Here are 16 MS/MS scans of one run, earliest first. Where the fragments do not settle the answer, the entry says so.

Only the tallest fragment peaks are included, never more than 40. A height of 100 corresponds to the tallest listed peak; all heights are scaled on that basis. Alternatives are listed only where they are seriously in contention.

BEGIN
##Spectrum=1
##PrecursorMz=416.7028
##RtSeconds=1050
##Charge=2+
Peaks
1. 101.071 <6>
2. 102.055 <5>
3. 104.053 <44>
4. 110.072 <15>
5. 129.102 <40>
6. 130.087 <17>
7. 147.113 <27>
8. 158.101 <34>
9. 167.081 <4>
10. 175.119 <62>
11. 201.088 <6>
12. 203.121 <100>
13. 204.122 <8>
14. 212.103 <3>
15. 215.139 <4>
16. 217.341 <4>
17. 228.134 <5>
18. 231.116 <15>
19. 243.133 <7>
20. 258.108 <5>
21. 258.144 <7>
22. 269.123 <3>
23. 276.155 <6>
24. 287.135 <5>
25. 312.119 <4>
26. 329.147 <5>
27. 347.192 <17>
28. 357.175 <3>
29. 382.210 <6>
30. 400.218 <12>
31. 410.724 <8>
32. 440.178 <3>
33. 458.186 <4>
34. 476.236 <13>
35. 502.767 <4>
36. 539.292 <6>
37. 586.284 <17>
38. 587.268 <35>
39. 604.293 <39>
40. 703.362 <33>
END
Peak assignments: 147.113 y1; 276.155 y2; 347.192 y3; 476.236 y4; 258.108 b2; 357.175 b3; 129.102 y1-H2O; 130.087 y1-NH3; 258.144 y2-H2O; 101.071 a1; 102.055 imm(E)
Possible peptides: {"QEVEAEK": "leaning, 80%", "anything else": "doubtful, 20%"}

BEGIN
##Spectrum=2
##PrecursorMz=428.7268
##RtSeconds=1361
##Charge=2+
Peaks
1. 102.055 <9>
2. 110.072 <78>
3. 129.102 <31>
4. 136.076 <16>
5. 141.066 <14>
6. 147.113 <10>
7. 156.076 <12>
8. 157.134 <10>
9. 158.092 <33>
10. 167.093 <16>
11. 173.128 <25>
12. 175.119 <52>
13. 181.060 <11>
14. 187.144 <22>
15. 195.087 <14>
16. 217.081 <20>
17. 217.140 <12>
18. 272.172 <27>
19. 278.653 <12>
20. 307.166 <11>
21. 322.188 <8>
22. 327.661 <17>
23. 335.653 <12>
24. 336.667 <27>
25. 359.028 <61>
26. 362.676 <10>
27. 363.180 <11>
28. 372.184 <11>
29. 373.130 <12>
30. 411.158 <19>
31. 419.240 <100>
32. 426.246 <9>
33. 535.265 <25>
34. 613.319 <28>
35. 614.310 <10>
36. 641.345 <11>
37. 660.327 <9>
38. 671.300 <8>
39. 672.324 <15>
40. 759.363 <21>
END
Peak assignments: none made
Possible peptides: not identified

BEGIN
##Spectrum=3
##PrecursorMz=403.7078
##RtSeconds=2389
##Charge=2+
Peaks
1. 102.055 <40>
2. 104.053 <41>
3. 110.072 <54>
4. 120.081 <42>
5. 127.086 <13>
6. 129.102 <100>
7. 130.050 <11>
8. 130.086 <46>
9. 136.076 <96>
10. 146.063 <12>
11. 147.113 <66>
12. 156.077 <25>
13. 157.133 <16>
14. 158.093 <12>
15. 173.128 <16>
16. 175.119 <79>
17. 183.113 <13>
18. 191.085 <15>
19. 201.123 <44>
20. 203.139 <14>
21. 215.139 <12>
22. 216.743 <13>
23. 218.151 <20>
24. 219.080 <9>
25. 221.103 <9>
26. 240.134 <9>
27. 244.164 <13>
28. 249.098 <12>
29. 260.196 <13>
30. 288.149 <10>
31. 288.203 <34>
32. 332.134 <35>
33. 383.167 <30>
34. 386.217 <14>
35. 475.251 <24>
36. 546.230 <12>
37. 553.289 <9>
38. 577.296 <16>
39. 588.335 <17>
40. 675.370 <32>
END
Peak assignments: 147.113 y1; 218.151 y2; 475.251 y4; 588.335 y5; 675.370 y6; 219.080 b2; 129.102 y1-H2O; 130.086 y1-NH3; 201.123 y2-NH3; 191.085 a2; 102.055 imm(E); 104.053 imm(M)
Possible peptides: {"MSLEQAK": "fairly confident, 85%", "anything else": "doubtful, 15%"}
Modifications: none; Molecular formula: C33H59N9O12S

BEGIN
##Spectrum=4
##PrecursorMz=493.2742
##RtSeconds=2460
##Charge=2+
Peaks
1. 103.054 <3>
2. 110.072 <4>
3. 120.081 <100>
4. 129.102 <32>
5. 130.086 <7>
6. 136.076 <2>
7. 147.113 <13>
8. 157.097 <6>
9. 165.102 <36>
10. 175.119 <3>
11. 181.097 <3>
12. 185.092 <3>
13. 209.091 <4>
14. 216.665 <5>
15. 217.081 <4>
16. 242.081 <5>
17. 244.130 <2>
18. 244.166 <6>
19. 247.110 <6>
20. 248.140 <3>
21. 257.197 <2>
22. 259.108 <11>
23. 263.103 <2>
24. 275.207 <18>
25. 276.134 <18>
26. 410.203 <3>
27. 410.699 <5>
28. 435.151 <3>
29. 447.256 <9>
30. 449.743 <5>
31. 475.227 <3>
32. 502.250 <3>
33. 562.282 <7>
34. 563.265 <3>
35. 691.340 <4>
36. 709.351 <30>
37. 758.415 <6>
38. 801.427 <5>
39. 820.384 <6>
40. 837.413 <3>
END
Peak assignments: none made
Possible peptides: unassigned

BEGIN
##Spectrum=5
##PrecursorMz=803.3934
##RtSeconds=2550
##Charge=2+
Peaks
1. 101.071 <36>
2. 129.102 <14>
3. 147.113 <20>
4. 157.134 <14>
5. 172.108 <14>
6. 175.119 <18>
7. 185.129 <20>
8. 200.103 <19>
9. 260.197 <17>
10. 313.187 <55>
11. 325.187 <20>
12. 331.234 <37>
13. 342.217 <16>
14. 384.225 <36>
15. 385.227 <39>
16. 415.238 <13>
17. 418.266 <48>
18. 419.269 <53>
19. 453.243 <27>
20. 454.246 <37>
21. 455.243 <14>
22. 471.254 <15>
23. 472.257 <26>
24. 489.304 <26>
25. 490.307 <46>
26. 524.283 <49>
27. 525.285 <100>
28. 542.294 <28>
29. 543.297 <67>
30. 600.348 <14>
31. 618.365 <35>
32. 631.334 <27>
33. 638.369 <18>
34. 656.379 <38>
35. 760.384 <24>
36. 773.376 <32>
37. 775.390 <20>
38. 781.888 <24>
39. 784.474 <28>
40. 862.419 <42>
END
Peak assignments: none made
Possible peptides: none found

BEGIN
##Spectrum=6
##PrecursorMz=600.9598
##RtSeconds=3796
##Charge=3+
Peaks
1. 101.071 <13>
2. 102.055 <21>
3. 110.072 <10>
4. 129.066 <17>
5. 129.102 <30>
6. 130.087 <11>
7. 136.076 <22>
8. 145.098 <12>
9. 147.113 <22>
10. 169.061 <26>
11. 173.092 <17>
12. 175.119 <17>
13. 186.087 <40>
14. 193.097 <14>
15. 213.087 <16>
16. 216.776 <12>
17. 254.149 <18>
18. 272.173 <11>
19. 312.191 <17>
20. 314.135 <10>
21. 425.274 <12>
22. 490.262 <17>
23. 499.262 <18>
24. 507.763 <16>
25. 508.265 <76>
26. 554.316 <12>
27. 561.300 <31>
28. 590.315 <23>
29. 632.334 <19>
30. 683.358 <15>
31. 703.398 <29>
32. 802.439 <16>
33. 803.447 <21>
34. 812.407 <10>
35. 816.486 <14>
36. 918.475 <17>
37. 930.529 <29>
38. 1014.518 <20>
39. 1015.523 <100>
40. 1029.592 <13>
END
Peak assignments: none made
Possible peptides: no peptide assigned

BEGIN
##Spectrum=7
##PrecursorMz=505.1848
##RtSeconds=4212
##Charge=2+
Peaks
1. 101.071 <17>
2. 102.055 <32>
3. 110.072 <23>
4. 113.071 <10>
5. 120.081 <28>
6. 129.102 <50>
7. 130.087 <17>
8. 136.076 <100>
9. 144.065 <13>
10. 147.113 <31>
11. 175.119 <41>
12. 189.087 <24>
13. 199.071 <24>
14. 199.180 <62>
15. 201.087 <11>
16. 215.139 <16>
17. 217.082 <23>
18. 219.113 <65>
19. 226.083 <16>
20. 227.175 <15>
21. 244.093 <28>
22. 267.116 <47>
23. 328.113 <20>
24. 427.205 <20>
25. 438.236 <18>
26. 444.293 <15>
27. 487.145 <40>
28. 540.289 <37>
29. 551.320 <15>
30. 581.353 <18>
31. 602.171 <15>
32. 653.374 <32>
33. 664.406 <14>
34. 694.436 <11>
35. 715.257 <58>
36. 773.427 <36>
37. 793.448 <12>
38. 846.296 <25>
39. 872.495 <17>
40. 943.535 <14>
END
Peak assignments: none made
Possible peptides: unidentified

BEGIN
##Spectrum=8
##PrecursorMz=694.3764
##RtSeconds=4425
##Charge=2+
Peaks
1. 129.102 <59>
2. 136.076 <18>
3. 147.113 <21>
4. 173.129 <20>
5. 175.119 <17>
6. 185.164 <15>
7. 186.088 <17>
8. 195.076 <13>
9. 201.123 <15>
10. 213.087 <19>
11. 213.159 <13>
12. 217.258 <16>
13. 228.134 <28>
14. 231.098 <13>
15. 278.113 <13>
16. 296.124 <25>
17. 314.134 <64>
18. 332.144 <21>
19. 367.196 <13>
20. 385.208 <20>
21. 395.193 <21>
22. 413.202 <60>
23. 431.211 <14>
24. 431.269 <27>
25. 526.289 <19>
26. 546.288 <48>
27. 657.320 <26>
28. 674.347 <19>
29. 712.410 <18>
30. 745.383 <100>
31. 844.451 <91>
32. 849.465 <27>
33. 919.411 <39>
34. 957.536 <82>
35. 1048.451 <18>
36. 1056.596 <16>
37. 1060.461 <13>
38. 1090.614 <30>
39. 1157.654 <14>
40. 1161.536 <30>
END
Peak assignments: none made
Possible peptides: no confident match

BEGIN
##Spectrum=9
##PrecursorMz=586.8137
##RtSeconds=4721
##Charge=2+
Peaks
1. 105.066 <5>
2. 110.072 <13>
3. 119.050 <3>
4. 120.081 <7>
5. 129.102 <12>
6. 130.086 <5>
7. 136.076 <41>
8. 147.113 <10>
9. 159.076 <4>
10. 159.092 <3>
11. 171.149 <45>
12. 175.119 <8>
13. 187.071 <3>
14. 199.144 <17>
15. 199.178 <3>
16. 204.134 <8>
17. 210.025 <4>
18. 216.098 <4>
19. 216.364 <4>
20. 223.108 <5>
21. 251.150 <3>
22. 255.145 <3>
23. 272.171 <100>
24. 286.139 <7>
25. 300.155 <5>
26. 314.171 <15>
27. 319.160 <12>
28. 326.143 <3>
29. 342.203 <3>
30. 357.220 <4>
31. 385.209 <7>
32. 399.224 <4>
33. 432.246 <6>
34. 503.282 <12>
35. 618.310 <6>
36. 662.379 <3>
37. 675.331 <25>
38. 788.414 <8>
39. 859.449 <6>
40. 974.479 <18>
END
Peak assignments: none made
Possible peptides: not identified

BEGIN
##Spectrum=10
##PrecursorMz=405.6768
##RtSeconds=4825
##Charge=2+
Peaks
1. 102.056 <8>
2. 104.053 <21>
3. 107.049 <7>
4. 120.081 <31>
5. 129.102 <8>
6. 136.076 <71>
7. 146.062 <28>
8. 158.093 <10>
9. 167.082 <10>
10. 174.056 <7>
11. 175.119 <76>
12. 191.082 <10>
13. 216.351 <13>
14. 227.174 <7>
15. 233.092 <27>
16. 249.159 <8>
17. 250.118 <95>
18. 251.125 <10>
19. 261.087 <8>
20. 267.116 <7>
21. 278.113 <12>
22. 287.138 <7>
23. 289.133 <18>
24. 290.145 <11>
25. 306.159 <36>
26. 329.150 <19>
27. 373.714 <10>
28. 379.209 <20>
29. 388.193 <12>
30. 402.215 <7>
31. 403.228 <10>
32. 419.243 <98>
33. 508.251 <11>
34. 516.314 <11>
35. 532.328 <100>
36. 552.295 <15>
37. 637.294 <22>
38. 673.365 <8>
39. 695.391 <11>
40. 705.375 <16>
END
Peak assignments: none made
Possible peptides: no reliable match

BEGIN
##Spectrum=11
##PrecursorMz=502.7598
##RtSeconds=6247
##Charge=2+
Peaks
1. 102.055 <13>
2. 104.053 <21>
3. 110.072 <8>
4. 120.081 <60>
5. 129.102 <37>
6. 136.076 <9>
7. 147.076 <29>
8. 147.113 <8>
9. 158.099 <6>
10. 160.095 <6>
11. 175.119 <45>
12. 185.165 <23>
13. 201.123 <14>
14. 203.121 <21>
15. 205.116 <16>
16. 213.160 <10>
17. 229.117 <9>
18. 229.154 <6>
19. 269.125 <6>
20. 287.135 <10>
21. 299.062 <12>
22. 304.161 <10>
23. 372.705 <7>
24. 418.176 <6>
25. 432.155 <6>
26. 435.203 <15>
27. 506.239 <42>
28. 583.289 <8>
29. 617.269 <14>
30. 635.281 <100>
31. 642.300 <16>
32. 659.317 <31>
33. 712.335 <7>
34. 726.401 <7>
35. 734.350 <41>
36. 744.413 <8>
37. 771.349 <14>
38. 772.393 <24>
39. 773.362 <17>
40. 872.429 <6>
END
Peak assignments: 175.119 y1; 744.413 y7; 432.155 b4; 617.269 b6; 773.362 b7; 104.053 imm(M)
Possible peptides: {"(ac)-M(ox)AGNKGRGR": "doubtful, 35%", "anything else": "leaning, 65%"}

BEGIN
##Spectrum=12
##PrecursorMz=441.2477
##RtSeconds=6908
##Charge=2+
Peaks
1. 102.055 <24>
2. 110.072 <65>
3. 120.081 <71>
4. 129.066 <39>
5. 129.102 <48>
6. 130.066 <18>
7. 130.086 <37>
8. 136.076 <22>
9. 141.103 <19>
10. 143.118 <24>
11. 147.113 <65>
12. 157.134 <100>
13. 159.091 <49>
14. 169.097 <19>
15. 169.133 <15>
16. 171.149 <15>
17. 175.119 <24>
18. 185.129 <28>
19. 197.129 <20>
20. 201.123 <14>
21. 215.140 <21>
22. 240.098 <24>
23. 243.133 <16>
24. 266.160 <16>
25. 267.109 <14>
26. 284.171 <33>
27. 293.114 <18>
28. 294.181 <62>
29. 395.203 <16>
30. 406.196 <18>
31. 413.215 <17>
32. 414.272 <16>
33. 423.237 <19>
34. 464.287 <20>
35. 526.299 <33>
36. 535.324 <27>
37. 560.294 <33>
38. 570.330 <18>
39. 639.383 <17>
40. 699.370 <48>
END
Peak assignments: none made
Possible peptides: unidentified

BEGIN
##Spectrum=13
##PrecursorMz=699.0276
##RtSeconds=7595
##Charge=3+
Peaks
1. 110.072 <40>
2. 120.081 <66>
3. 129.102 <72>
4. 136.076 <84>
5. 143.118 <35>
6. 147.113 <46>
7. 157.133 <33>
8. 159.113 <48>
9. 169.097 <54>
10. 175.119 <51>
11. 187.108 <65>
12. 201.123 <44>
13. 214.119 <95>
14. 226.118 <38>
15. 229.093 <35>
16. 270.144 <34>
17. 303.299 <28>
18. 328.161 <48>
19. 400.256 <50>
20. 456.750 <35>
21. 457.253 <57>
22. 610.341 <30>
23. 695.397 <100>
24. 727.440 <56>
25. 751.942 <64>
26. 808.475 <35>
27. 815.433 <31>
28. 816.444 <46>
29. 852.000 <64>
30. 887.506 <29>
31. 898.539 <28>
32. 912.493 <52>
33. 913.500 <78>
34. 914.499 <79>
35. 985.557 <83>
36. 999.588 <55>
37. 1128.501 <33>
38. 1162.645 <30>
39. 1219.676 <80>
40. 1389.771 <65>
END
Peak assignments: none made
Possible peptides: no peptide assigned

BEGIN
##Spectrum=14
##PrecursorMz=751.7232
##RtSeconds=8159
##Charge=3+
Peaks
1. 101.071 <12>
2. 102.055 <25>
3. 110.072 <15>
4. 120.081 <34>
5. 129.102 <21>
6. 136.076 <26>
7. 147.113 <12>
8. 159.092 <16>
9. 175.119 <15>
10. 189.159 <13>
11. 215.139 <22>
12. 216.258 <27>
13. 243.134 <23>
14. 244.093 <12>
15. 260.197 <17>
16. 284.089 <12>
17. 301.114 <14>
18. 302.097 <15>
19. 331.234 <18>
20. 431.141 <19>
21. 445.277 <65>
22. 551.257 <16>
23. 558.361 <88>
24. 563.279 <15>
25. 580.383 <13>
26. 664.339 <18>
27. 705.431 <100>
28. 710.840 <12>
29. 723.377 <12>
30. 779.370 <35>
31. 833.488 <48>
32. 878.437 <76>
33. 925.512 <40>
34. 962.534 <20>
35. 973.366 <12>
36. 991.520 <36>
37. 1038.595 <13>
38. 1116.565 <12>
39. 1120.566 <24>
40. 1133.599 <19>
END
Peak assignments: none made
Possible peptides: unidentified

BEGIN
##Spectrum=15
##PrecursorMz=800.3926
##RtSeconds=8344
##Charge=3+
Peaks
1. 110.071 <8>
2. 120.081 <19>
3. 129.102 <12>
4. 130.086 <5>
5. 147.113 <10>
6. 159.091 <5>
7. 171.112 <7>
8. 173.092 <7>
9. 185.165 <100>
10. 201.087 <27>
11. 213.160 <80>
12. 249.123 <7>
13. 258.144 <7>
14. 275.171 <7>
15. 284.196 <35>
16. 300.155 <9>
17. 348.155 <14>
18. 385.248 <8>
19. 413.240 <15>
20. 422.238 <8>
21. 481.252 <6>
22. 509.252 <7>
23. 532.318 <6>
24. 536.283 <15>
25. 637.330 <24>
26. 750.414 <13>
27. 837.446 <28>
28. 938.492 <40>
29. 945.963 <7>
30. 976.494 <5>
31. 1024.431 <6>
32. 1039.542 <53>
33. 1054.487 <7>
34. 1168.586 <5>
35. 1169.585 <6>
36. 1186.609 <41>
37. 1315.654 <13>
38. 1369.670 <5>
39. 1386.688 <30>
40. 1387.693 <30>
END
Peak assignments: none made
Possible peptides: none found
Several fragments fit a peptide of similar m/z: LVAEFTTSLTNFQK [z=2] - 147.113 y1; 213.160 b2; 275.171 y2; 284.196 b3; 413.240 b4; 422.238 y3; 536.283 y4; 637.330 y5; 750.414 y6; 837.446 y7; 938.492 y8; 1039.542 y9; 1186.609 y10; 1315.654 y11; 1386.688 y12

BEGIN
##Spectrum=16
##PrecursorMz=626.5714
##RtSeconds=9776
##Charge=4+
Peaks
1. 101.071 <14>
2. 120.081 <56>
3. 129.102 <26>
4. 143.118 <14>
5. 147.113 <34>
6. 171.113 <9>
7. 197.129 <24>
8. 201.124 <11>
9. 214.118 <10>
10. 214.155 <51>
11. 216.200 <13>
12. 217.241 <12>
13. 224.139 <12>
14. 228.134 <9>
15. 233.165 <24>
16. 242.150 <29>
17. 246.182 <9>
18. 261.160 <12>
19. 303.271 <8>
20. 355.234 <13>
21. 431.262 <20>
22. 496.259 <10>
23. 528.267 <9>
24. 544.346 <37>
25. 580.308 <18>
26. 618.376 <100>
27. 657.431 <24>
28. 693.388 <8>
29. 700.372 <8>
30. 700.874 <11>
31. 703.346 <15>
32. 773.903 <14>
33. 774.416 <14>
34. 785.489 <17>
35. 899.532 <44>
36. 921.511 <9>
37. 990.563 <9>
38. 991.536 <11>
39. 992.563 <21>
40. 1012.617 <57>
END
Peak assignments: none made
Possible peptides: none found
Several fragments fit a peptide of similar m/z: QLLNQILNAVK [z=2] - 147.113 y1; 242.150 b2; 246.182 y2; 355.234 b3; 431.262 y4; 544.346 y5; 657.431 y6; 785.489 y7; 899.532 y8; 1012.617 y9

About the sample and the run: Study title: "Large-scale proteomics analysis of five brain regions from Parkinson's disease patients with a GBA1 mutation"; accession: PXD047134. Species: Homo sapiens. Experimental condition: material: brain tissue; clinical group: idiopathic Parkinson's disease. Proteolysis was carried out with trypsin. Spectra were recorded on Q Exactive HF using HCD fragmentation.